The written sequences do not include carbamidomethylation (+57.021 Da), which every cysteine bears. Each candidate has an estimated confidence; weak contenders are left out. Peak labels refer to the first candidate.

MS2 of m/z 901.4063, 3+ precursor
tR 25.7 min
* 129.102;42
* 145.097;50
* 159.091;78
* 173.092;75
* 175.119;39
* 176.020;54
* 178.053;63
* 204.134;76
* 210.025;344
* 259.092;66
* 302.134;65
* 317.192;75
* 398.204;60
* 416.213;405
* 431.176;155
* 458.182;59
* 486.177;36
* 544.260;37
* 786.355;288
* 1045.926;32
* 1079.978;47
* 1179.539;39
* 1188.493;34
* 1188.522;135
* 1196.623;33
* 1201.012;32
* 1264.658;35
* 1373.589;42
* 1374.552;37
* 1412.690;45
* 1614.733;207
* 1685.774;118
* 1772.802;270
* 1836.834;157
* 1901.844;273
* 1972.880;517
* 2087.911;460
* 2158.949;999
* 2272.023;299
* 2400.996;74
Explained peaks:
145.10	a2
173.09	b2
175.12	y1
259.09	internal EE
302.13	b3
317.19	y3
431.18	b4
544.26	b5
786.36	y7
1079.98	y20^2
1188.52	y10
1614.73	y14
1685.77	y15
1772.80	y16
1901.84	y17
1972.88	y18
2087.91	y19
2158.95	y20
2272.02	y21
Match: TAEEIADAESAPLTDMRDPCPDAAR 99%
Modified residues: only the fixed ones | Molecular formula: C109H176N32O44S2 | Calculated monoisotopic mass: 2701.1960 Da | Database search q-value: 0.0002 | Species: Acanthamoeba castellanii

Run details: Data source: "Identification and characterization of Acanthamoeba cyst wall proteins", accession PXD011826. Origin (species): Acanthamoeba castellanii str. Neff. Digestion of the proteins employed trypsin.